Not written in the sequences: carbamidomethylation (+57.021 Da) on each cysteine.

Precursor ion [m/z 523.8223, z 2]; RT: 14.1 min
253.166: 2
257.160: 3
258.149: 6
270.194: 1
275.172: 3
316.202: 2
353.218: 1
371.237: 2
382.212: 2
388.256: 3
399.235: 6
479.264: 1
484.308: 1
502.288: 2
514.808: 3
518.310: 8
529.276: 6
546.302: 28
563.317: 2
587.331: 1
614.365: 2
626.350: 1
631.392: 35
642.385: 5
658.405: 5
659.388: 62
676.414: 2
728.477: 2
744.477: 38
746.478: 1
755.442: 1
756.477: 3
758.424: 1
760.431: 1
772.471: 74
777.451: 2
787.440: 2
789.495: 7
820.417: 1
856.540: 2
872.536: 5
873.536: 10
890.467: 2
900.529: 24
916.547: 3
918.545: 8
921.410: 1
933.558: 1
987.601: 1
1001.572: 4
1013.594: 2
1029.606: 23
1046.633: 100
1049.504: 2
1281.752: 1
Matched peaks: 275.172 y2, 388.256 y3, 777.451 y6, 933.558 y7, 270.194 b2, 399.235 b3, 546.302 b4, 659.388 b5, 772.471 b6, 900.529 b7, 257.160 y2-H2O, 484.308 y4-NH3, 760.431 y6-NH3, 253.166 b2-NH3, 382.212 b3-NH3, 529.276 b4-NH3, 755.442 b6-NH3, 371.237 a3, 518.310 a4, 631.392 a5, 744.477 a6, 872.536 a7, 1046.633 precursor
Candidate sequences:
* IREFILQK: 0.99
Modifications: none
Calculated monoisotopic mass: 1045.6284 Da
Bond coverage: 7 of 7
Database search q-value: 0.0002
Observed mass: 1045.630 Da
Order taken from the database: none

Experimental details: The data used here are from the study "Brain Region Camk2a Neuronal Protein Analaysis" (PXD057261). Sampled organism(s): Mus musculus. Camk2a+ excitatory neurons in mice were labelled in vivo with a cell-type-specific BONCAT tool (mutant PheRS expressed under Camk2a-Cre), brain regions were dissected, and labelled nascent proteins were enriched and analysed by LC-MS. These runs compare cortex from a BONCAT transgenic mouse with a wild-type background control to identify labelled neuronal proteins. Experimental condition: extract: BONCAT-labelled protein enrichment (DBCO beads). Digestion was done with trypsin. MS instrument: timsTOF Pro.